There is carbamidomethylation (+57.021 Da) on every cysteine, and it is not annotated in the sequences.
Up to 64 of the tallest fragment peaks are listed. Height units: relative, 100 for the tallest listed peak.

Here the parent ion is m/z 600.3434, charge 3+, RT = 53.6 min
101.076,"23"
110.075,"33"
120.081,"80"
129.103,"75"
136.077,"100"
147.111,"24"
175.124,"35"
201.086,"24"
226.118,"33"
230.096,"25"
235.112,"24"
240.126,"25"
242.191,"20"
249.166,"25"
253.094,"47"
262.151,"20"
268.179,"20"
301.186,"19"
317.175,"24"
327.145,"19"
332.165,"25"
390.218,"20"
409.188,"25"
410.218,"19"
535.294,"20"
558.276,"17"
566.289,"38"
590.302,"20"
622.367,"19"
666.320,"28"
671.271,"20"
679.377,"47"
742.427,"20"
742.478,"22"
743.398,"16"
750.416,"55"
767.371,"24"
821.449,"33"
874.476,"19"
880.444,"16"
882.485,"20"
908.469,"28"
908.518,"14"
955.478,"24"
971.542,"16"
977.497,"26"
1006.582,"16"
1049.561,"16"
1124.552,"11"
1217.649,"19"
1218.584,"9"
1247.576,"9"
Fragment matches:
566.289	y4
679.377	y5 +L
750.416	y6 +A
821.449	y7 +A
908.469	y8 +S
242.191	b2 +KI
136.077	imm. Y
ID: KIHTGLQLSAALEYVR
Assignment confidence: good
Also possible: none found
Molecular formula: C81H135N23O23; Calculated monoisotopic mass: 1798.0101 Da; Matched intensity: 23%; Protein's organism: Mus musculus; Order not fixed by the main ion series: K1-I2, H3-L8, E13-R16

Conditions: Biological source: Mus musculus. Conditions of this sample: material: testis; genotype: PRSS37-EGFP knock-in heterozygous; extract: anti-GFP immunoprecipitation. The peptides come from proteins digested with trypsin. Measurements were performed with TripleTOF 5600 as the instrument.